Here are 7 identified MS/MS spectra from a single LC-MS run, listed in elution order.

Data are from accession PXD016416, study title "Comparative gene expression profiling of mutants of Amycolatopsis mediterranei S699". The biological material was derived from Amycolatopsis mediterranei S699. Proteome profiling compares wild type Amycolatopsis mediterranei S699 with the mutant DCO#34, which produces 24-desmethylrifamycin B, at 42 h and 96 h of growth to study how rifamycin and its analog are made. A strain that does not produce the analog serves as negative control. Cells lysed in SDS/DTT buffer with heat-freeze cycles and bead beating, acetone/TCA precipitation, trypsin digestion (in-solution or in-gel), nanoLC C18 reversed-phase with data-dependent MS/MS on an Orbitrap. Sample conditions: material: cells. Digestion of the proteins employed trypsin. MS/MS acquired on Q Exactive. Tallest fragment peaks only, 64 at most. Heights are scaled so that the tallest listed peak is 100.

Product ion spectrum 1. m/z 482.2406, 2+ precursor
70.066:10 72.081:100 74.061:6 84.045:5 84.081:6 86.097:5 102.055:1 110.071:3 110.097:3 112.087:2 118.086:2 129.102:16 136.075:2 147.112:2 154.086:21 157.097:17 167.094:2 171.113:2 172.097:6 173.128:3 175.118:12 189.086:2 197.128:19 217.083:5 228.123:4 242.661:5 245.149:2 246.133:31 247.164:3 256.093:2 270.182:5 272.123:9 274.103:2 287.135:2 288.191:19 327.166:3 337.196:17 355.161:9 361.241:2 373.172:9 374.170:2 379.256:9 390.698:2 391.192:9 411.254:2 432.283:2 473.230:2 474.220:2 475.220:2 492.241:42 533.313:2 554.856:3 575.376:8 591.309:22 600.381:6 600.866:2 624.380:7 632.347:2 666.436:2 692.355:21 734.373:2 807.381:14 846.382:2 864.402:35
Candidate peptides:
  VGDTVTSER | high, 99%
Modified residues: none; Error: -0.3 ppm; Share of listed intensity explained: 60%; Organism: Amycolatopsis mediterranei
Peaks accounted for: 72.081 is imm V; 74.061 is imm T; 84.045 is imm E-H2O; 102.055 is imm E; 112.087 is imm R-NH3; 129.102 is a2; 157.097 is b2; 175.118 is y1; 189.086 is TS internal; 217.083 is DT internal; 256.093 is GDT-H2O internal; 272.123 is b3; 274.103 is GDT internal; 287.135 is y2-NH3; 355.161 is b4-H2O; 373.172 is b4; 374.170 is y3-NH3; 391.192 is y3; 473.230 is parent-H2O++; 492.241 is y4; 591.309 is y5; 692.355 is y6; 807.381 is y7; 864.402 is y8

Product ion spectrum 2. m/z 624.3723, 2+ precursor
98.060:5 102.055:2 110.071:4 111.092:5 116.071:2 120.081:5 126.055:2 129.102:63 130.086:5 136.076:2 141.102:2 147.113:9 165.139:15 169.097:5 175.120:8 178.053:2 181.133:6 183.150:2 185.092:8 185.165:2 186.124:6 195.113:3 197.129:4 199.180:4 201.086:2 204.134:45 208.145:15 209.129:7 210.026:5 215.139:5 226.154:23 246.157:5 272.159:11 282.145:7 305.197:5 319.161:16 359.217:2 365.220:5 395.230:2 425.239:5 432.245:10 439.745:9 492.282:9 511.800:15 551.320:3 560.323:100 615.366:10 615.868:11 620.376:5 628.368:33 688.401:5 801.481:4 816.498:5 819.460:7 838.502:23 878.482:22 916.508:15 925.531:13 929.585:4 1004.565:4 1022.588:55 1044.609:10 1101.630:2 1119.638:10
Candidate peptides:
  KPPSPLPVLDGK | high, 99%
Modified residues: none; Error: +1.2 ppm; Share of listed intensity explained: 76%; Organism: Amycolatopsis mediterranei
Peaks accounted for: 129.102 is y1-H2O; 130.086 is y1-NH3; 147.113 is y1; 185.092 is PS internal; 186.124 is y2-H2O; 195.113 is PP internal; 197.129 is PV internal; 204.134 is y2; 208.145 is b2-H2O; 209.129 is b2-NH3; 226.154 is b2; 282.145 is PPS internal; 305.197 is b3-H2O; 319.161 is y3; 359.217 is b7++; 395.230 is PSPL internal; 425.239 is PVLD internal; 432.245 is y4; 492.282 is PPSPL internal; 511.800 is y10++; 551.320 is b11++; 560.323 is y11++; 615.366 is parent-H2O++; 615.868 is parent-H2O++ 13C; 620.376 is b6; 628.368 is y6; 816.498 is b8; 838.502 is y8; 925.531 is y9; 929.585 is b9; 1022.588 is y10; 1044.609 is b10; 1101.630 is b11; 1119.638 is y11

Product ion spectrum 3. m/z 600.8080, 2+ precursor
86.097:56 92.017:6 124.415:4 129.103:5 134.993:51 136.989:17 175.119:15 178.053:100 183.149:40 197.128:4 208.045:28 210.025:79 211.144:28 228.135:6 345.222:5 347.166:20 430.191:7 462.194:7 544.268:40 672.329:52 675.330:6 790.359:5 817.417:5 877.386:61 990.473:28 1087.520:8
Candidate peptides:
  IPISDEELER | high, 99%
Modified residues: none; Error: -1.6 ppm; Share of listed intensity explained: 43%; Organism: Amycolatopsis mediterranei
Peaks accounted for: 86.097 is imm L/I; 175.119 is y1; 183.149 is a2; 211.144 is b2; 430.191 is y7-H2O++; 544.268 is y9++; 675.330 is y5; 790.359 is y6; 877.386 is y7; 990.473 is y8; 1087.520 is y9

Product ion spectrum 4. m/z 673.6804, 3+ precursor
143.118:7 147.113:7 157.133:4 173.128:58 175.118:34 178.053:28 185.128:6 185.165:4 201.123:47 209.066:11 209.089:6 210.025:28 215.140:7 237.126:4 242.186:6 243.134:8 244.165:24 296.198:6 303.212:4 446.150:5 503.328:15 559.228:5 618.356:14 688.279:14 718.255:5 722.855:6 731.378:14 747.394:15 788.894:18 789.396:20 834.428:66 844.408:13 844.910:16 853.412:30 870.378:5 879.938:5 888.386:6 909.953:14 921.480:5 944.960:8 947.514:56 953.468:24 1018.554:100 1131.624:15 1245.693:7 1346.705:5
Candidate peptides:
  ISIEDDTNIALSEDTVKR | high, 99%
Modified residues: none; Error: +1.3 ppm; Share of listed intensity explained: 80%; Organism: Amycolatopsis mediterranei
Peaks accounted for: 157.133 is IA-CO internal; 173.128 is a2; 175.118 is y1; 185.128 is IA internal; 201.123 is b2; 215.140 is IE-CO internal; 243.134 is IE internal; 296.198 is b3-H2O; 303.212 is y2; 446.150 is DDTN internal; 503.328 is y4; 618.356 is y5; 722.855 is y13-NH3++; 731.378 is y13++; 747.394 is y6; 788.894 is y14++; 789.396 is y14++ 13C; 834.428 is y7; 844.408 is y15-H2O++; 844.910 is y15-NH3++; 853.412 is y15++; 870.378 is b8-H2O; 888.386 is b8; 909.953 is y16++; 944.960 is y17-NH3++; 947.514 is y8; 953.468 is y17++; 1018.554 is y9; 1131.624 is y10; 1245.693 is y11; 1346.705 is y12

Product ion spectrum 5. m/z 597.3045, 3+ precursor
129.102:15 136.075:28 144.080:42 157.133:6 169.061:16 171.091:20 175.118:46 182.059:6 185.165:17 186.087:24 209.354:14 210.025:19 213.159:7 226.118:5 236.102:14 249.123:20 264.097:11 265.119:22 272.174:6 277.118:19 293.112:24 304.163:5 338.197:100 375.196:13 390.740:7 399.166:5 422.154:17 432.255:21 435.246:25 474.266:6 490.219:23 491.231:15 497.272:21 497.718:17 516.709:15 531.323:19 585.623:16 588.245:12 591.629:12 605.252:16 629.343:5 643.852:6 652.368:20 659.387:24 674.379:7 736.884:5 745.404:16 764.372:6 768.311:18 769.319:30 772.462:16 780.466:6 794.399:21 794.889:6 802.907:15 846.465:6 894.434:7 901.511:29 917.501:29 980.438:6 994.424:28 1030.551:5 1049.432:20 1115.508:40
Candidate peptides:
  GQDADFRLPDTGVSRR | fairly high, 90%
Modified residues: none; Error: +2.8 ppm; Share of listed intensity explained: 27%; Organism: Amycolatopsis mediterranei
Peaks accounted for: 169.061 is b2-NH3; 175.118 is y1; 186.087 is b2; 338.197 is y6++; 591.629 is parent-NH3+++; 643.852 is y11-NH3++; 652.368 is y11++; 736.884 is y13-NH3++; 794.399 is y14-NH3++; 802.907 is y14++; 1115.508 is b10
Looks chimeric with: YEELQVTVGR, charge 2, m/z 597.31; its peaks: 293.112 is b2; 422.154 is b3; 432.255 is y4; 531.323 is y5; 772.462 is y7; 901.511 is y8; 1030.551 is y9

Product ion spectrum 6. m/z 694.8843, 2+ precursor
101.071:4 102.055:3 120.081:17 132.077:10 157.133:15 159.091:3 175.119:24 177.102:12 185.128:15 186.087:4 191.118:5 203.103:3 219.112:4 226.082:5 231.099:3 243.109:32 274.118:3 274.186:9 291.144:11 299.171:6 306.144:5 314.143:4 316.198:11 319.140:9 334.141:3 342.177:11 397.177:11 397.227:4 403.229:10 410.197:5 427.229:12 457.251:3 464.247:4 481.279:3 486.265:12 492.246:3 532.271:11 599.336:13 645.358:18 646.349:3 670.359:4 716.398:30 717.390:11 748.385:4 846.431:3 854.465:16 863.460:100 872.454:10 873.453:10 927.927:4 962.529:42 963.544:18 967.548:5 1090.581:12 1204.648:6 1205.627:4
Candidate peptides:
  LANQVFALELDR | fairly high, 90%
Modified residues: none; Error: +5.8 ppm; Share of listed intensity explained: 61%; Organism: Amycolatopsis mediterranei
Peaks accounted for: 101.071 is imm Q; 102.055 is imm E; 120.081 is imm F; 157.133 is a2; 175.119 is y1; 185.128 is b2; 186.087 is AN internal; 191.118 is FA-CO internal; 219.112 is FA internal; 243.109 is NQ internal; 299.171 is b3; 314.143 is ANQ internal; 342.177 is NQV internal; 403.229 is y3; 427.229 is b4; 532.271 is y4; 645.358 is y5; 716.398 is y6; 846.431 is y7-NH3; 863.460 is y7; 962.529 is y8; 1090.581 is y9

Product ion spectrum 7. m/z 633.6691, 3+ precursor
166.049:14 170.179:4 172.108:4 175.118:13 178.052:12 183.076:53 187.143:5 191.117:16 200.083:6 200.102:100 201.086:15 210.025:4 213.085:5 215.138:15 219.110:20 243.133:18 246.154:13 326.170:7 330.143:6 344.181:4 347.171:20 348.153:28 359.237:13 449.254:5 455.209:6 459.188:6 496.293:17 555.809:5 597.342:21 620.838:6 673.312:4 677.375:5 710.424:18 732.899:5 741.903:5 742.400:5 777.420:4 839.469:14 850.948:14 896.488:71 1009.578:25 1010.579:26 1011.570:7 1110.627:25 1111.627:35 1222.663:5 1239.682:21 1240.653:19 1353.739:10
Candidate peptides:
  AQFAELETLGELTHIAR | high, 99%
Modified residues: none; Error: -2.3 ppm; Share of listed intensity explained: 76%; Organism: Amycolatopsis mediterranei
Peaks accounted for: 172.108 is a2; 175.118 is y1; 183.076 is b2-NH3; 187.143 is TL-CO internal; 191.117 is FA-CO internal; 200.102 is b2; 201.086 is AE internal; 215.138 is TL internal; 219.110 is FA internal; 243.133 is EL internal; 246.154 is y2; 326.170 is LET-H2O internal; 330.143 is b3-NH3; 344.181 is LET internal; 347.171 is b3; 348.153 is FAE internal; 359.237 is y3; 496.293 is y4; 555.809 is y10++; 597.342 is y5; 710.424 is y6; 839.469 is y7; 896.488 is y8; 1009.578 is y9; 1010.579 is y9 13C; 1110.627 is y10; 1239.682 is y11